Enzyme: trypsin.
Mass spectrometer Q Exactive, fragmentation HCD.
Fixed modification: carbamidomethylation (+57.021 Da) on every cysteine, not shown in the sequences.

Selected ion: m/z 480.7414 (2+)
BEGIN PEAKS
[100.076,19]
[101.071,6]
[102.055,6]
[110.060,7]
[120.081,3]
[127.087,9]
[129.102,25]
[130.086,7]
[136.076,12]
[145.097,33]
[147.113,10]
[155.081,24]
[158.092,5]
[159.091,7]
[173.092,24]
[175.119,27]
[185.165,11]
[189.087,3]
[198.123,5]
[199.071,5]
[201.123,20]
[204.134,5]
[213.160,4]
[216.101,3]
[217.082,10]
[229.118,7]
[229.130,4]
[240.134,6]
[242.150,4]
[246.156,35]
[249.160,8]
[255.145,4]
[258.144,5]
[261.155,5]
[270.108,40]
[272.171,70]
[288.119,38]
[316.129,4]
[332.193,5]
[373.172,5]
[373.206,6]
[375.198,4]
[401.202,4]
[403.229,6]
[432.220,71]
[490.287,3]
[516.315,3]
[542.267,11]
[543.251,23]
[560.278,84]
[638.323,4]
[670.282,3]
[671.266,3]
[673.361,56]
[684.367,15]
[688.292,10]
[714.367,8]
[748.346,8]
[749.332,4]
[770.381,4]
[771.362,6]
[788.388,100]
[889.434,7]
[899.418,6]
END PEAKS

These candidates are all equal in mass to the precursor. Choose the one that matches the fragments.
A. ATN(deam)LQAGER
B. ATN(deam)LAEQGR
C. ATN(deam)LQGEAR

Selected: C, ATN(deam)LQGEAR. A count of matched b and y ions gives 9 for A, 8 for B and 11 for C.

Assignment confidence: very high, 99%
Fragment annotation: 101.071 = immonium Q; 102.055 = immonium E; 145.097 = a2; 155.081 = b2-H2O; 158.092 = y1-NH3; 173.092 = b2; 175.119 = y1; 189.087 = int TN(deam)-CO; 199.071 = int TN(deam)-H2O; 201.123 = int N(deam)L-CO; 217.082 = int TN(deam); 229.118 = int N(deam)L; 229.130 = y2-NH3; 242.150 = int LQ; 246.156 = y2; 270.108 = b3-H2O; 288.119 = b3; 373.206 = a4; 375.198 = y3; 401.202 = b4; 432.220 = y4; 542.267 = y5-H2O; 543.251 = y5-NH3; 560.278 = y5; 673.361 = y6; 770.381 = y7-H2O; 771.362 = y7-NH3; 788.388 = y7; 889.434 = y8